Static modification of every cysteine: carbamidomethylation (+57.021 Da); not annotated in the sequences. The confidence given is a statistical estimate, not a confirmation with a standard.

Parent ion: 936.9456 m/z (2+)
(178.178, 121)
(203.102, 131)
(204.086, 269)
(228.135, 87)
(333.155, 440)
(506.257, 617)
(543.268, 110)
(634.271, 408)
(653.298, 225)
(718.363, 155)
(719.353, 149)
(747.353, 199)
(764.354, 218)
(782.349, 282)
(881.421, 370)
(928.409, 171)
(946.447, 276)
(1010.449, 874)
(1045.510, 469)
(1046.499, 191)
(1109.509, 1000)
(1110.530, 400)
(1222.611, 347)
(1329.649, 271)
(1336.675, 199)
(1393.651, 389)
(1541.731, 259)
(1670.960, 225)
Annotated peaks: {"y(4)": 506.257, "y(5) +M[Oxidation]": 653.298, "y(6) +E": 782.349, "y(7) +V": 881.421, "y(8) +E": 1010.449, "y(9) +V": 1109.509, "y(10) +I": 1222.611, "y(12) +GN": 1393.651, "b(3) +FGQ": 333.155, "y(8)-CH4SO": 946.447, "b(6)-NH3": 634.271, "b(7)-NH3": 747.353, "int(NI)": 228.135}
Possible identities:
1. FGQFGNIVEVEM[Oxidation]PFDK, almost certain
Modifications: oxidation on M12
Molecular formula: C86H125N19O26S
Theoretical neutral mass: 1871.8764 Da
Backbone bonds with an ion: 9 of 15
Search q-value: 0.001
From protein: RNA-binding protein squid (sqd, Q08473)
Protein positions: 156-171
Observed mass: 1871.877 Da
Specificity: one end was not made by the enzyme
Order not fixed by the main ion series: F1-Q3, G5-N6, P13-K16

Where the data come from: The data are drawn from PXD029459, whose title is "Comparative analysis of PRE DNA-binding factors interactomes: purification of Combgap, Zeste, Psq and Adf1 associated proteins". The biological material was derived from Drosophila melanogaster. Conditions of this sample: strain: S2 cells; material: nuclear extract; extract: immunoprecipitation eluate. The protease used was trypsin. Data were collected on Orbitrap Fusion Lumos.